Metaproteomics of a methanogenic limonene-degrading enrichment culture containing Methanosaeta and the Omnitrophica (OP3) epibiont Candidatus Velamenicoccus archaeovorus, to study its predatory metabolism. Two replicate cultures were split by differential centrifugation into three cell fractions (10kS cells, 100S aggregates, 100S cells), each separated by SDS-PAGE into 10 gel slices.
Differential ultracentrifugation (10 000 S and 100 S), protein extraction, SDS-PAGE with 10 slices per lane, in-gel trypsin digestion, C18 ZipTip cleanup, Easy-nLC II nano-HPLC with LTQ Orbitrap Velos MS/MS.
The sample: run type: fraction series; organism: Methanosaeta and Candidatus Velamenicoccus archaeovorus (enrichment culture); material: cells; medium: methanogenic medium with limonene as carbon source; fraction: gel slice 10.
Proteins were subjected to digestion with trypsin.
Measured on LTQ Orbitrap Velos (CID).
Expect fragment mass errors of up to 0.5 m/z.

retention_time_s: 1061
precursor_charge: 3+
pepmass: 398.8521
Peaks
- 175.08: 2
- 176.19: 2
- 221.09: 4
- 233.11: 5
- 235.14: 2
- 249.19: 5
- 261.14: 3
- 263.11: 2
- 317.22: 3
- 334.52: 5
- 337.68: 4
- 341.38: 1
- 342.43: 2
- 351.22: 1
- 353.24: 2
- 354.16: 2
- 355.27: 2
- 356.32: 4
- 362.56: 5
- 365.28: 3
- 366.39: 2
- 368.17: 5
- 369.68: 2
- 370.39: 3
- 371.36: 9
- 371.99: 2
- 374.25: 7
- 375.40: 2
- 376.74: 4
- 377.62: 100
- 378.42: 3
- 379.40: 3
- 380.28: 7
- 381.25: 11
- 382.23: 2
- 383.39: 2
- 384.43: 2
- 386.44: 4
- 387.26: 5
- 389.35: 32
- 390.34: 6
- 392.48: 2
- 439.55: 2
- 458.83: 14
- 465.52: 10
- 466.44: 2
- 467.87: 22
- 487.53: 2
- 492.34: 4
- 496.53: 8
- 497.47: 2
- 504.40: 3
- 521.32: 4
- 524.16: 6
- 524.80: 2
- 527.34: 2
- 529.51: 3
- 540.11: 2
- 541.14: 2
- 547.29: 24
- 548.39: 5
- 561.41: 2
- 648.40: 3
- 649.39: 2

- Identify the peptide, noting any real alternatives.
  M[Oxidation]IEHM[Oxidation]FGAAR (prob. 99%)

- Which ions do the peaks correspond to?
  317.22 is y(3); 374.25 is y(4); 521.32 is y(5); 467.87 is y(8) 2+; 458.83 is y(8)-H2O 2+; 233.11 is a(2); 375.40 is y(4) isotope

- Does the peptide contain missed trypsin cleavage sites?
  No, none.

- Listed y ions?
  y3, y4, y5 and y8.

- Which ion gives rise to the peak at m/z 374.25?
  m/z 374.25 is due to y(4), that is, the last 4 residues (GAAR), charge 1+.